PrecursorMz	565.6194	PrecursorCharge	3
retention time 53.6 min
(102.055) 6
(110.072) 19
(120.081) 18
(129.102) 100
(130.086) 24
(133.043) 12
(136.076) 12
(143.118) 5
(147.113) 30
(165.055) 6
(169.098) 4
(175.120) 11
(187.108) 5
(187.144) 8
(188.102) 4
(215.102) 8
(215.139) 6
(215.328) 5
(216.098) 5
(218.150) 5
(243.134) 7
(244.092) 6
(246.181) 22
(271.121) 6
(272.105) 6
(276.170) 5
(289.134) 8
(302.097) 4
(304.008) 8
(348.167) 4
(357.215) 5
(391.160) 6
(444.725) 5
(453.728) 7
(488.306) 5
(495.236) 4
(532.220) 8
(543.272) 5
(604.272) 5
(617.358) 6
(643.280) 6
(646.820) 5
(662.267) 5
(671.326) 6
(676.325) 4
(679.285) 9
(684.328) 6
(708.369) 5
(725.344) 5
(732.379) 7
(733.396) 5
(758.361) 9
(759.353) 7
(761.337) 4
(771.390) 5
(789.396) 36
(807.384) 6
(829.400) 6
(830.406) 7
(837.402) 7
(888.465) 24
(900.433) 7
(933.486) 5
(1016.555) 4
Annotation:
ion	m/z
y1	147.11
y2	246.18
y4	488.31
y5	617.36
y6	732.38
y7	789.40
y8	888.47
y9	1016.56
b2	289.13
b4	532.22
b5	679.29
b6	807.38
b7^2	453.73
b10^2	604.27
b12^2	725.34
y1-18	129.10
y1-17	130.09
y3-18	357.22
y7-18	771.39
b2-18	271.12
b2-17	272.11
b5-17	662.27
b7-18^2	444.73
a1	133.04
EI-28 internal	215.14
NE-28 internal	216.10
EI internal	243.13
NE internal	244.09
FK internal	276.17
GDE internal	302.10
NEF internal	391.16
imm. E	102.06
imm. F	120.08
Best hit: C[Carbamidomethyl]KNEFKVGDEIEVK
Probability correct: 99%
Formula: C73H119N19O25S
Calculated mass: 1693.8345 Da
Matched intensity: 67%
Bond coverage: 10 of 13
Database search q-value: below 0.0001
Protein's organism: Helicobacter cinaedi
Precursor neutral mass: 1693.836 Da
Residues the ladder does not order: C1-K2, N3-E4, I11-E12

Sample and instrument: The specimen is from Helicobacter cinaedi CCUG 18818 = ATCC BAA-847. Sample conditions: strain: ATCC BAA-847. Digestion enzyme: trypsin. MS used: Q Exactive HF.